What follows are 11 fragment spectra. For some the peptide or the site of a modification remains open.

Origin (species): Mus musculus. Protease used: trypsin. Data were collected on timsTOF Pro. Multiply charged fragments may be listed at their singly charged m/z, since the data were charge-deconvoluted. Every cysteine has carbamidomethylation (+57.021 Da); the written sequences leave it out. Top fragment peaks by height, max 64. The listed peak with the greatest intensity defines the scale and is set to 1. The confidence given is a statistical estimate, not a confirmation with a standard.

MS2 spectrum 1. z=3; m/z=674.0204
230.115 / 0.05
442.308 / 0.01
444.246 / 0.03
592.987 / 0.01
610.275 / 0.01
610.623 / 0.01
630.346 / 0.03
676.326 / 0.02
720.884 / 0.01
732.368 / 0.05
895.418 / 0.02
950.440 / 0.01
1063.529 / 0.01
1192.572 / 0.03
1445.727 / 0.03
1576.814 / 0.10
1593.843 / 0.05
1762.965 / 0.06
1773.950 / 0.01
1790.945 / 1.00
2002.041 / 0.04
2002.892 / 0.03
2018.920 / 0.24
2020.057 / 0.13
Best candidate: ALNDHHVYLEGTLLK[hydroxyisobutyryl]PN (0.40)
Peak annotations: y2 = 230.115, y3 = 444.246, b13++ = 732.368, b8 = 950.440, b9 = 1063.529, b10 = 1192.572, b13-H2O = 1445.727, b14 = 1576.814, b15 = 1790.945, precursor = 2020.057

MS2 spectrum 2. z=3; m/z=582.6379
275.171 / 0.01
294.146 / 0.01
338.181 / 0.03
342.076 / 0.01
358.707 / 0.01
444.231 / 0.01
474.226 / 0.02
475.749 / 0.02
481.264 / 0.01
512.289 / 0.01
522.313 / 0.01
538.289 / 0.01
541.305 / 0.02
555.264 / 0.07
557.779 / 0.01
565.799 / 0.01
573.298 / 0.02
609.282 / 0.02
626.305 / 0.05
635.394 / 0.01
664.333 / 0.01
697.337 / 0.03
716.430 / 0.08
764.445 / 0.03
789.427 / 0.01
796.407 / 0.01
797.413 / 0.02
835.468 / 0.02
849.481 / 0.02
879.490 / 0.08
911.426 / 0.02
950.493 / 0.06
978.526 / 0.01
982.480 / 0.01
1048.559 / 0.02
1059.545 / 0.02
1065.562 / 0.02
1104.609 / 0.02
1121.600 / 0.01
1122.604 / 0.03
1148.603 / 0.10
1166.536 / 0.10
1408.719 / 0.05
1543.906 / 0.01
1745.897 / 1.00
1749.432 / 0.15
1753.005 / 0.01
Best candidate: K[Lactyl]HALLEADVAAHQDR (0.90)
Calculated mass: 1744.8856 Da
Intensity explained: 61%
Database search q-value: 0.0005
Species: Mus musculus
Peak annotations: b2 = 338.181, b8++ = 475.749, b4 = 522.313, y4 = 555.264, y5-NH3 = 609.282, y5 = 626.305, b5 = 635.394, y6 = 697.337, b6 = 764.445, y7 = 796.407, b7 = 835.468, y8 = 911.426, b8 = 950.493, y9 = 982.480, y13 = 1408.719, precursor = 1745.897

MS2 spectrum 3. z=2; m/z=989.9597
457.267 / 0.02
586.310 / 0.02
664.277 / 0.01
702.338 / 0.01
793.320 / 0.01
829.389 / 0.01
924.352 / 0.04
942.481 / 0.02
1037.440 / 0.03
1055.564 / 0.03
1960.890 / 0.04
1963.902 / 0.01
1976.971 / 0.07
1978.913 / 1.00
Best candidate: K[hydroxyisobutyryl]LEEDQIIMEDQNCK (0.90)
Calculated mass: 1977.9023 Da
Intensity explained: 90%
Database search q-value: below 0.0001
Species: Mus musculus
Peak annotations: b3 = 457.267, b4 = 586.310, y5 = 664.277, y6 = 793.320, b6 = 829.389, y7 = 924.352, b7 = 942.481, y8 = 1037.440, b8 = 1055.564, precursor = 1978.913

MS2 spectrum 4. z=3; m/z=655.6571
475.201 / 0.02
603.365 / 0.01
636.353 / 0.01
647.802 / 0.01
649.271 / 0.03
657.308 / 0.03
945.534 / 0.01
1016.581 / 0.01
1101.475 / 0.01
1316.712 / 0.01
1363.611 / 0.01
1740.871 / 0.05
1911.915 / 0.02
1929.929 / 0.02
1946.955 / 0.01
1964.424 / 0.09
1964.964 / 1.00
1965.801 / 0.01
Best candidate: SHGTHEYHAETIK[hydroxyisobutyryl]NVR (0.40)
Peak annotations: b8++ = 475.201, b6 = 649.271, y7 = 945.534, y8 = 1016.581, y10 = 1316.712, b12 = 1363.611, y14 = 1740.871, precursor = 1964.964

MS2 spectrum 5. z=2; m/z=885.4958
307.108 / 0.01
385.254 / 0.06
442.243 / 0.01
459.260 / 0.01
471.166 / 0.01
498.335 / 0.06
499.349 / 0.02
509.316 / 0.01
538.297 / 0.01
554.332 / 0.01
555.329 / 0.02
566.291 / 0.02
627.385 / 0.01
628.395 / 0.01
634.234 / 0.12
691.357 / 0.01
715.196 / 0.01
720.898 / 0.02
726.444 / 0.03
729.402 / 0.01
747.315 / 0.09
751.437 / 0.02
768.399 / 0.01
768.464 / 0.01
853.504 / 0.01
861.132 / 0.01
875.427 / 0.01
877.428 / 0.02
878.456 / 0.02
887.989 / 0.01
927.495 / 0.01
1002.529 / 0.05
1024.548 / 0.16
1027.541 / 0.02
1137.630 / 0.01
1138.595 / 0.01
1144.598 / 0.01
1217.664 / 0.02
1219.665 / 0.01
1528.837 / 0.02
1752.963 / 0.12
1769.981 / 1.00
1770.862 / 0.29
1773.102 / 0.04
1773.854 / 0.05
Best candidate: QLAQIK[hydroxyisobutyryl]EM[Oxidation]VELPLR (0.40)
Peak annotations: y3 = 385.254, y4 = 498.335, b5 = 554.332, y5 = 627.385, y11-NH3++ = 720.898, y6 = 726.444, y11++ = 729.402, b6-NH3 = 751.437, b6 = 768.464, y8 = 1002.529, y12 = 1528.837, precursor = 1769.981

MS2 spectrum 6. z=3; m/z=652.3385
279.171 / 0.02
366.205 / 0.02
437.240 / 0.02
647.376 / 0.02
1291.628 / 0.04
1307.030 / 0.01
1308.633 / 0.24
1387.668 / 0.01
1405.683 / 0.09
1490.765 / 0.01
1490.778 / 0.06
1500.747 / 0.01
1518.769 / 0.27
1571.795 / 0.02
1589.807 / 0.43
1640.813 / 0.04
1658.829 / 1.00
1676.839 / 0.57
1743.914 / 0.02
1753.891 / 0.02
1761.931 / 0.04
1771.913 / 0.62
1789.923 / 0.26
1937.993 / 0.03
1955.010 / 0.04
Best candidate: EHQK[Lactyl]GRPTSTNPIASIF (0.40)
Peak annotations: y2 = 279.171, y3 = 366.205, y4 = 437.240, y6 = 647.376, b11 = 1308.633, b12-H2O = 1387.668, b12 = 1405.683, a13 = 1490.778, b13-H2O = 1500.747, b13 = 1518.769, b14-H2O = 1571.795, b14 = 1589.807, b15-H2O = 1658.829, b15 = 1676.839, a16 = 1761.931, b16-H2O = 1771.913, b16 = 1789.923, precursor = 1955.010

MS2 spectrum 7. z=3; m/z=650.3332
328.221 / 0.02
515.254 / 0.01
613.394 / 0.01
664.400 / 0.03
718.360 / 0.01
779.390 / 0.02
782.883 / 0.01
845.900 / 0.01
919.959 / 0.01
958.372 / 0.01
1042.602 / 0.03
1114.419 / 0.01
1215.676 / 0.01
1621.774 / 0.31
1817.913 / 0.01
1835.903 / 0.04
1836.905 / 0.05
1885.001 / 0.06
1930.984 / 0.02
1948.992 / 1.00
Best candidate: LK[hydroxyisobutyryl]GEM[Oxidation]MDLQHGSLFLK (0.20) or LK[hydroxyisobutyryl]GEMM[Oxidation]DLQHGSLFLK (0.20)
Too few site-determining ions to place the modification firmly.
Peak annotations (best match): b2 = 328.221, y6 = 664.400, y12++ = 718.360, y13++ = 782.883, y9 = 1042.602, y14 = 1621.774, y15-H2O = 1817.913, y15 = 1835.903, y15 13C = 1836.905, precursor = 1948.992

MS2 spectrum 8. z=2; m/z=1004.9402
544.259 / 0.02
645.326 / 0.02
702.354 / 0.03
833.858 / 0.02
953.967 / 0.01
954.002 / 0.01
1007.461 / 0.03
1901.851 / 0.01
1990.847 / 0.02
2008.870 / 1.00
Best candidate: K[hydroxyisobutyryl]EAESCDCLQGFQLTH (0.40)
Peak annotations: b4 = 544.259, y5 = 645.326, y6 = 702.354, precursor = 2008.870

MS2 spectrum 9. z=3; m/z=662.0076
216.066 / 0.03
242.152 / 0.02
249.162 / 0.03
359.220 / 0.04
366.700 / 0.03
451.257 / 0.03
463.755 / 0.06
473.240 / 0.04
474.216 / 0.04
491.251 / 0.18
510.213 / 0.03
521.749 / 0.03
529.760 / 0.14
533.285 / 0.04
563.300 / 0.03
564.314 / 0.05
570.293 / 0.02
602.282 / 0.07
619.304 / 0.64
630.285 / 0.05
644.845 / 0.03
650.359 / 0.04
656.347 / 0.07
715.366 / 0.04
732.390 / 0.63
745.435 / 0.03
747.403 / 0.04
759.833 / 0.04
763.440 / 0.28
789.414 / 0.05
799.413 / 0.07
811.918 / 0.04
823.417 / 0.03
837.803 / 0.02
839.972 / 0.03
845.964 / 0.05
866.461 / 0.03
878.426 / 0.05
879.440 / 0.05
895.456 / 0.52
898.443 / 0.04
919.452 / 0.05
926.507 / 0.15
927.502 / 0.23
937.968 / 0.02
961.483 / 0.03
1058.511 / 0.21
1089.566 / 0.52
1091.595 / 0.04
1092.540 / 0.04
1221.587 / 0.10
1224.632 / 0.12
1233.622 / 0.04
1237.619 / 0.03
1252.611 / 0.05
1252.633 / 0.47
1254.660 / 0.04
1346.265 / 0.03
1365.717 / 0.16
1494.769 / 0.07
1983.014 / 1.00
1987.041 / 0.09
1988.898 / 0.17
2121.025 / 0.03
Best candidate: KYGK[hydroxyisobutyryl]SLYYYIQQDTK (0.65) or K[hydroxyisobutyryl]YGKSLYYYIQQDTK (0.25)
Too few site-determining ions to place the modification firmly.
Species: Mus musculus
Peak annotations (best match): int(IQ) = 242.152, y6++ = 366.700, b7++ = 463.755, y4-H2O = 473.240, y4-NH3 = 474.216, y4 = 491.251, y8++ = 529.760, y5-NH3 = 602.282, y5 = 619.304, b5 = 650.359, precursor-NH3+++ = 656.347, y6-NH3 = 715.366, y6 = 732.390, b6-H2O = 745.435, b11++ = 747.403, b6 = 763.440, y7-NH3 = 878.426, y7 = 895.456, b14++ = 919.452, b7 = 926.507, y8 = 1058.511, b8 = 1089.566, y9 = 1221.587, a9 = 1224.632, b9 = 1252.633, b10 = 1365.717

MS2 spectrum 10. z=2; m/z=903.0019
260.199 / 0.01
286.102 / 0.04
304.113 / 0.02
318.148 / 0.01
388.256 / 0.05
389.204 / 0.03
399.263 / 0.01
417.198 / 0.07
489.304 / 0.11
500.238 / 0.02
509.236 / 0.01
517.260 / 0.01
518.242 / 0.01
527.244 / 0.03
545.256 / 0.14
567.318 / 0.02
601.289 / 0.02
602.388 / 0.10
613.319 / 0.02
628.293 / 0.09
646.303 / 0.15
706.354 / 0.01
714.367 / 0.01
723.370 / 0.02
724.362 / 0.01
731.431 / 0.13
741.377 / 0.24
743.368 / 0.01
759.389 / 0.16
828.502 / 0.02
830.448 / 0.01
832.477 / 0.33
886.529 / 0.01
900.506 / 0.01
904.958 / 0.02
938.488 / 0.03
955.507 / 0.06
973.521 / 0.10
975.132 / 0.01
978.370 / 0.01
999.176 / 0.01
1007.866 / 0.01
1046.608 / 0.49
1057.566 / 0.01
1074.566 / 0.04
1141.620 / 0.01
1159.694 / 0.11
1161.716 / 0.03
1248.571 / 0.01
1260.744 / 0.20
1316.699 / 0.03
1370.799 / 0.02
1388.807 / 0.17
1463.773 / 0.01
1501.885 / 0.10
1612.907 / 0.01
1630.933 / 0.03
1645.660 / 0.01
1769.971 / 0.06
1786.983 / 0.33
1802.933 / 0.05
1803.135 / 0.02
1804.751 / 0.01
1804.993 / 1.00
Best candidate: SSELQTIK[hydroxyisobutyryl]TELTQIK (0.90)
Calculated mass: 1803.9830 Da
Intensity explained: 82%
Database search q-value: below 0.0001
Species: Mus musculus
Peak annotations: y2 = 260.199, b3-H2O = 286.102, b3 = 304.113, y3 = 388.256, a4 = 389.204, b4 = 417.198, y4 = 489.304, a5 = 517.260, b5-H2O = 527.244, b5 = 545.256, y5 = 602.388, b6-H2O = 628.293, b6 = 646.303, y6 = 731.431, b7-H2O = 741.377, b7 = 759.389, y7 = 832.477, b8-H2O = 955.507, b8 = 973.521, y8 = 1046.608, b9 = 1074.566, y9 = 1159.694, y10 = 1260.744, b11 = 1316.699, y11-H2O = 1370.799, y11 = 1388.807, y12 = 1501.885, y13-H2O = 1612.907, y13 = 1630.933, precursor = 1804.993

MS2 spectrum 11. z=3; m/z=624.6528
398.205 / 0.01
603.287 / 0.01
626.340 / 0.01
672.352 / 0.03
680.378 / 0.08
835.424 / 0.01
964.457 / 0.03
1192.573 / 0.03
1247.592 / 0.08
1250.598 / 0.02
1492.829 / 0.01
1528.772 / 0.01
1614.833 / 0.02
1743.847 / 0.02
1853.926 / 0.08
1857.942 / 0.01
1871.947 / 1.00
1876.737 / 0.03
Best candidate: KESLDVYELDPK[hydroxyisobutyryl]HGR (0.70)
Peak annotations: y6++ = 398.205, b6 = 672.352, y5 = 680.378, b7 = 835.424, b8 = 964.457, b10 = 1192.573, y13 = 1614.833, y14 = 1743.847, precursor = 1871.947